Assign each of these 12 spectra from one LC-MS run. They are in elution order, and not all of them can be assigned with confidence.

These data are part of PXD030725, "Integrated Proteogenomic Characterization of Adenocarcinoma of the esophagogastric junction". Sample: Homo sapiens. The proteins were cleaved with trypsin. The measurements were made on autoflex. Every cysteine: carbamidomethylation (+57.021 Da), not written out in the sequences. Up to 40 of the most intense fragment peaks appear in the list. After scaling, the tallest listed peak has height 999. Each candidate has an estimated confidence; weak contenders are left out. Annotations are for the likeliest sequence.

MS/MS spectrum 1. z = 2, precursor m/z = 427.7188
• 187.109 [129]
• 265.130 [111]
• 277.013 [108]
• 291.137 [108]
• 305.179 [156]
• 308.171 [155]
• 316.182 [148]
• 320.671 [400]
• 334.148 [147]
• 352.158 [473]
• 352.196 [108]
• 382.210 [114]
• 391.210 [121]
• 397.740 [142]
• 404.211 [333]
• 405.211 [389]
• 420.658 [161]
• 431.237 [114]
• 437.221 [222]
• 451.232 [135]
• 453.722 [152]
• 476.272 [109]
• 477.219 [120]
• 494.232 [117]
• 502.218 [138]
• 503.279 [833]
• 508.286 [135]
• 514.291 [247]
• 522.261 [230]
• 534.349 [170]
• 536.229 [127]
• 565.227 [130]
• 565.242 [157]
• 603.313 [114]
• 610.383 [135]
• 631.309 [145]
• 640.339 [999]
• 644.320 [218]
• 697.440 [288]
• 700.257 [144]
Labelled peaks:
640.339	y6
503.279	y5
352.158	b3
320.671	y6++
404.211	y4
522.261	b5
308.171	int(HVA)
334.148	b3-H2O
451.232	b4
187.109	a2
Proposed peptide: DVHVAEGK, probable, 95%
Error: -7.4 ppm
Organism: Homo sapiens

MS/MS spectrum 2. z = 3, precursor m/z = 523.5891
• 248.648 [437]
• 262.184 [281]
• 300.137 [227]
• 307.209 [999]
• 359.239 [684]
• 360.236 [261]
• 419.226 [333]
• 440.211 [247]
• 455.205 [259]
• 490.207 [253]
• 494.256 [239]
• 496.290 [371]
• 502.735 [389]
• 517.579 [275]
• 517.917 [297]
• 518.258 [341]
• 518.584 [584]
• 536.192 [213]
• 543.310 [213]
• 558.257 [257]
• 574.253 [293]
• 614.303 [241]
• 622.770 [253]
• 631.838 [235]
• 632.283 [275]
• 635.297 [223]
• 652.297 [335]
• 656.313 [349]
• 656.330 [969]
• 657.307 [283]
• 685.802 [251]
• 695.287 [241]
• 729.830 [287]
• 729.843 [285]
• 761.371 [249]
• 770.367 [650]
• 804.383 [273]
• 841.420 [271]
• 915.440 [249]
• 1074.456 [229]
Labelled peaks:
307.209	b3-H2O
656.330	y5
359.239	y3
770.367	y6
248.648	y4++
502.735	y8++
496.290	y4
517.917	prec-NH3+++
517.579	prec-H2O+++
841.420	y7
558.257	y9++
622.770	y10++
Proposed peptide: KPVEE[Dehydrated]YANCHLAR, uncertain, 50% / KPVE[Dehydrated]EYANCHLAR, outside chance, 35%
The doubt is over which residue is modified.
Organism: Homo sapiens

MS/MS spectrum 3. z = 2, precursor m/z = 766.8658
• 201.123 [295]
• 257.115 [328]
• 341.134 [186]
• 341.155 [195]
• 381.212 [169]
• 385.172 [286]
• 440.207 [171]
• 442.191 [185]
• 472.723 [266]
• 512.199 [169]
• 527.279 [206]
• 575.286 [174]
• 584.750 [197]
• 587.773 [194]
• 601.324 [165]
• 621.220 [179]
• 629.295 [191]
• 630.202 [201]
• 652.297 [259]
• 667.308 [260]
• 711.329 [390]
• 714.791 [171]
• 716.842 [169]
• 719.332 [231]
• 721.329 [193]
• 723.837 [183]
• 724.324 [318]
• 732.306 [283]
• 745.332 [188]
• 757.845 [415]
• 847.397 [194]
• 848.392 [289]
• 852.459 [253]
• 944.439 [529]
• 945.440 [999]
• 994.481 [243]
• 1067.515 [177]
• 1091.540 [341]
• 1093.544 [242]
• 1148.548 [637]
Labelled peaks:
1148.548	y10
1091.540	y9
257.115	b2
385.172	b3
667.308	b6
994.481	y8
442.191	b4
Proposed peptide: [Delta:H(2)C(2)]-TEQGPQVDETQFK, uncertain, 40%

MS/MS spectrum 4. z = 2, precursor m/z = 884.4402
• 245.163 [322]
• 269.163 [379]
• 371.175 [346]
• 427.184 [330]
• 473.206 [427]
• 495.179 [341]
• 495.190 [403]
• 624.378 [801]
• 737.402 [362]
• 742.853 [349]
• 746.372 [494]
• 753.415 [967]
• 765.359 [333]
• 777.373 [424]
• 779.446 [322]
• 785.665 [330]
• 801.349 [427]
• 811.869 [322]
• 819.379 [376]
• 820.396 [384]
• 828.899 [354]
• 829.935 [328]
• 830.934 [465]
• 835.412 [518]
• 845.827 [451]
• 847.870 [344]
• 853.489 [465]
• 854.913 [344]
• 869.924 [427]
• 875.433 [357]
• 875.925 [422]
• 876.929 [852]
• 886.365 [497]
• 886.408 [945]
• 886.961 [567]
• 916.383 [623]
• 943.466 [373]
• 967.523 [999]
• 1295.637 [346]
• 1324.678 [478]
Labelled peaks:
967.523	y8
753.415	y6
624.378	y5
916.383	b8
1324.678	y11
801.349	b7
777.373	y13-H2O++
875.925	prec-NH3++
875.433	prec-H2O++
742.853	y12++
Proposed peptide: [Delta:H(2)C(2)]-IGSCTQQDVELHVQK, outside chance, 35%

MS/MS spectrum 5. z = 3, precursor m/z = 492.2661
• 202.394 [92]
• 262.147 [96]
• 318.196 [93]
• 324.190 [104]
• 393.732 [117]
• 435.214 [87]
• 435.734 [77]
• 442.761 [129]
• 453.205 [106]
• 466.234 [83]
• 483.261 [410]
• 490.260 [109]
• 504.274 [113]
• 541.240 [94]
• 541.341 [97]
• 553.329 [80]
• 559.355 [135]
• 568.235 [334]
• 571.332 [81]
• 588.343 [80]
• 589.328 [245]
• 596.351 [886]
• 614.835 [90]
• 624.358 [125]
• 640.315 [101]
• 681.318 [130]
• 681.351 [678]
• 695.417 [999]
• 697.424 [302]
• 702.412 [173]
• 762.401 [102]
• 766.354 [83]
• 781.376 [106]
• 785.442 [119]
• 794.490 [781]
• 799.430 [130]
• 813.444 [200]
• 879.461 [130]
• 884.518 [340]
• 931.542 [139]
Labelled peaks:
695.417	y7
596.351	y6
794.490	y8
681.351	y13++
483.261	y5
931.542	y9
681.318	b6
879.461	b8
453.205	int(DTVH)
614.835	y12-H2O++
466.234	y5-NH3
Proposed peptide: LDDTVHVVIAT[Dehydrated]PGR, outside chance, 35%

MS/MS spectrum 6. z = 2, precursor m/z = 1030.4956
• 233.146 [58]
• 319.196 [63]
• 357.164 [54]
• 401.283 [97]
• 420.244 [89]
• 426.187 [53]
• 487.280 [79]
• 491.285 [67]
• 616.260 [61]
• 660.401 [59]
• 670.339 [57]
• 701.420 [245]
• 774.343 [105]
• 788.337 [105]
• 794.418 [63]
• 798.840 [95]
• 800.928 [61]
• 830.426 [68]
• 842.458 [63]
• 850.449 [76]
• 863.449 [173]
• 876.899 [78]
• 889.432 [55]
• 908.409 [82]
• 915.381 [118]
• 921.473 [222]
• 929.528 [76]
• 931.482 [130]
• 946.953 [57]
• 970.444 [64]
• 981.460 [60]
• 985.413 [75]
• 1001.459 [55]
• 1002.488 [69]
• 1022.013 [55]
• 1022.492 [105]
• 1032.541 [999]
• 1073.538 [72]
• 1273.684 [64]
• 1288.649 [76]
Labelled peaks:
701.420	y7
863.449	y16++
915.381	b8
420.244	y4
929.528	y9
491.285	y5
319.196	y3
Proposed peptide: AM[Oxidation]DPQDLQNTEVPIATTAK selected as M+1, favoured, 75% / AM[Oxidation]DPQDLQN[Deamidated]TEVPIATTAK, outside chance, 5%
The 1 Da shift has two readings: isotope or deamidation.

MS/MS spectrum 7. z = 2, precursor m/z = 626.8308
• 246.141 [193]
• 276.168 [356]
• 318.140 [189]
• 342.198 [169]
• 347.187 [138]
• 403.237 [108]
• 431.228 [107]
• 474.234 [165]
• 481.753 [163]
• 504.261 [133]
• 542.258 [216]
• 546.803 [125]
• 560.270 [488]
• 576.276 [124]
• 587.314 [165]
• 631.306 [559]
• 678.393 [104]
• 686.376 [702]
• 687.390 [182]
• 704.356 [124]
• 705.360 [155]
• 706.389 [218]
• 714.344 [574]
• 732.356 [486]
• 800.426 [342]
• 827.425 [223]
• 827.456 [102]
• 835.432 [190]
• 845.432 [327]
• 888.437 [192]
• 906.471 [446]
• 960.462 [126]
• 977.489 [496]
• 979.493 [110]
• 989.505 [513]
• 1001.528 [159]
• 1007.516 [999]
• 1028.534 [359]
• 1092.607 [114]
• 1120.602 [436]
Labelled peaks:
1007.516	b9
631.306	int(PGYLEA)
989.505	b9-H2O
977.489	y9
560.270	int(PGYLE)
906.471	b8
1120.602	b10
276.168	b2
706.389	b6
246.141	y2
835.432	b7
347.187	y3
504.261	b9++
960.462	y9-NH3
576.276	b5-NH3
1092.607	a10
431.228	int(PGYL)
678.393	a6
Proposed peptide: FKPGYLEATLN, secure, 99%
Error: -2.3 ppm
Organism: Homo sapiens

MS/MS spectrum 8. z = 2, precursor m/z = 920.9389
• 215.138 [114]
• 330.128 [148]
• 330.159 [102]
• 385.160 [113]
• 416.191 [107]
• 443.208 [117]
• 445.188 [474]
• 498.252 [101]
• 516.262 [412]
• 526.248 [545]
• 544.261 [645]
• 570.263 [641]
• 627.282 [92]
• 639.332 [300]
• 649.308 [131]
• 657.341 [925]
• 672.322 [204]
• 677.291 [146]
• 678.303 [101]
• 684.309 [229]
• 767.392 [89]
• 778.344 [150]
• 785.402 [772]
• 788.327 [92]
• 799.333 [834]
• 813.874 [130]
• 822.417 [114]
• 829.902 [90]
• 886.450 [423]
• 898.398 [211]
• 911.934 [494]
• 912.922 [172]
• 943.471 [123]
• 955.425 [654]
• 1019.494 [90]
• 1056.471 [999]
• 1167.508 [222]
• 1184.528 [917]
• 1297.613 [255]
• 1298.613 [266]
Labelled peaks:
1056.471	y9
657.341	b6
1184.528	y10
785.402	b7
955.425	y8
911.934	prec-H2O++
886.450	b8
639.332	b6-H2O
1167.508	y10-NH3
898.398	y7
943.471	b9
498.252	b4-NH3
767.392	b7-H2O
Proposed peptide: WARTAAQTGPLM[Oxidation]CAYK, favoured, 75%

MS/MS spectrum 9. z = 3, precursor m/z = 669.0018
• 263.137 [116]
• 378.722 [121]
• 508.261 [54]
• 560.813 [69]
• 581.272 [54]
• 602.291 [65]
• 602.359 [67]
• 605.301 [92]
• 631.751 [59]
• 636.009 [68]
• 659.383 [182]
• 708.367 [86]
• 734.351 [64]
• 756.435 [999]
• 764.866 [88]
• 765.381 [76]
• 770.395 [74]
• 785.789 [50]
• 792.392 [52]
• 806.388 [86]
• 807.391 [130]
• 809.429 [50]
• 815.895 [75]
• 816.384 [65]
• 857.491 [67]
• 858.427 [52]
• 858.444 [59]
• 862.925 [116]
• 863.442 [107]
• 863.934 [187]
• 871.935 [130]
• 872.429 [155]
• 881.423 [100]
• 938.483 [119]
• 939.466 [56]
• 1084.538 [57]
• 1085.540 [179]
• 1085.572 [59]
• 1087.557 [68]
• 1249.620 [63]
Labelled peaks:
872.429	b15++ iso1
871.935	b15++
862.925	b15-H2O++
263.137	y2
764.866	b13++
806.388	b14-H2O++
765.381	b7
815.895	y14-H2O++
581.272	b5
Proposed peptide: NELHSALQHPQLCTLPF, favoured, 70%

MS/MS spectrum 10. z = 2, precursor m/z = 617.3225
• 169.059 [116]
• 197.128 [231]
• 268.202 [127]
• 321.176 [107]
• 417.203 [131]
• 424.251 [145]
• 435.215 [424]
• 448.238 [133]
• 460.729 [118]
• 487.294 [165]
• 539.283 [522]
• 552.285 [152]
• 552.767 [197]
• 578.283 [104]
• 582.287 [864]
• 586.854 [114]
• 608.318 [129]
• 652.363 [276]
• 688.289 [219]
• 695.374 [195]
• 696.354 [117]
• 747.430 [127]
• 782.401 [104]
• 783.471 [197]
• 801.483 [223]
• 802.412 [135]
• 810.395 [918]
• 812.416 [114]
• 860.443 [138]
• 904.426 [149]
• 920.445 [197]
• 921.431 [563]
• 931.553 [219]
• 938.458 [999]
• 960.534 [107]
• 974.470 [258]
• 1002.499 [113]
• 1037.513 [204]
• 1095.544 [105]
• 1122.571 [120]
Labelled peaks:
938.458	y8
810.395	y7
582.287	y5
921.431	y8-NH3
539.283	b5
435.215	y4
652.363	b6
197.128	b2
1037.513	y9
920.445	y8-H2O
695.374	y6
424.251	b4
417.203	y4-H2O
608.318	prec-H2O++
268.202	a3
460.729	y8-H2O++
321.176	y3
782.401	b7-NH3
Proposed peptide: [Delta:H(2)C(2)]-LGVQDLFNSSK, probable, 90%
Error: -7.8 ppm
Organism: Homo sapiens

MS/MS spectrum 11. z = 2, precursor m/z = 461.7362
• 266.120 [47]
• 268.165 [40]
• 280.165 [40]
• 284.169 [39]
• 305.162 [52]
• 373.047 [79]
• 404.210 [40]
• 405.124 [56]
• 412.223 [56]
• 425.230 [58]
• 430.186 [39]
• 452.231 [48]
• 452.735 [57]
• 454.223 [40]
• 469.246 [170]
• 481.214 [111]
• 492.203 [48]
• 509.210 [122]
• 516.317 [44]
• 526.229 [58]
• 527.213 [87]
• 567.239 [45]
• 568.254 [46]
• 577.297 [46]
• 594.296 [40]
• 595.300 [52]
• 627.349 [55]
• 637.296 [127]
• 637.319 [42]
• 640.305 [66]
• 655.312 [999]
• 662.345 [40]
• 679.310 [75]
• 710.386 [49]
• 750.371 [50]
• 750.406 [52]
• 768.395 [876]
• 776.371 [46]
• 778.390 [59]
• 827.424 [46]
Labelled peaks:
655.312	y7
768.395	y8
469.246	y5
637.296	y7-H2O
452.735	prec-H2O++
412.223	y4
750.371	y8-H2O
452.231	y5-NH3
776.371	b9
454.223	b5
268.165	b3
284.169	y2
Proposed peptide: GPLGEGGAHK, secure, 99%
Error: -9.7 ppm

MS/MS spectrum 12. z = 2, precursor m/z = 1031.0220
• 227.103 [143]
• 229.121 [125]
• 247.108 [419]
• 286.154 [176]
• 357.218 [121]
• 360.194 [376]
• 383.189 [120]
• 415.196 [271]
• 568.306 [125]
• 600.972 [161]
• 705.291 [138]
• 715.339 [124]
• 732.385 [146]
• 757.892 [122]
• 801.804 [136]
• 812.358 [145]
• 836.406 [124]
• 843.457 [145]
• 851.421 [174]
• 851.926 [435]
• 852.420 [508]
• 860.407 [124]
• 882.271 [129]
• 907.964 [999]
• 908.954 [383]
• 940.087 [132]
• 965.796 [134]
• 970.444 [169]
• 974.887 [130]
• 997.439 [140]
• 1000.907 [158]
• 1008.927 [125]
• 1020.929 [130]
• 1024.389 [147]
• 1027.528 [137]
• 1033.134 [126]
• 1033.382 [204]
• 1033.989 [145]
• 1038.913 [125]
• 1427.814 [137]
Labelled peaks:
907.964	b16++
247.108	y2
360.194	y3
415.196	b3
286.154	b2
851.421	b15++
812.358	b8-NH3
Proposed peptide: WVEVGNSGVFRPEMLLPM, outside chance, 30%